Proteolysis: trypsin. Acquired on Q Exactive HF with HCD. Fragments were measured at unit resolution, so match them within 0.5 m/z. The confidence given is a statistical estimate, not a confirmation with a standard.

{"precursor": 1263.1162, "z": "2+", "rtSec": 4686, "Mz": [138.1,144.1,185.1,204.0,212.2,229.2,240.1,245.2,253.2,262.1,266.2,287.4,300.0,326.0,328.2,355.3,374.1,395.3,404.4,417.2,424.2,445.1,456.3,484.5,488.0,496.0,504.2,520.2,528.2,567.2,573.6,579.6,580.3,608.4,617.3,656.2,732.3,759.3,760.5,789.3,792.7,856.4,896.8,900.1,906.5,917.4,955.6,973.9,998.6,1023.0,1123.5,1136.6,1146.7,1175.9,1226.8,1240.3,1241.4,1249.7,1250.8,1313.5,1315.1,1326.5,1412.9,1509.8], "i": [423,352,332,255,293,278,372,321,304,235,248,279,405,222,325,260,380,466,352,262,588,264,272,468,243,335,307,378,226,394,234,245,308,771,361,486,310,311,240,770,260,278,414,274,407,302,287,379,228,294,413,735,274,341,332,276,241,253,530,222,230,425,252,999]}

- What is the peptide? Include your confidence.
  VTDEEQTNVPYIYAIGDILEDK (prob. 0.99)

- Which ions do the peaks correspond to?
  262.1  y2
504.2  y4
617.3  y5
732.3  y6
789.3  y7
1136.6  y10
1249.7  y11
1412.9  y12
1509.8  y13
445.1  b4
917.4  b8
955.6  y9-H2O
998.6  b9-H2O
417.2  a4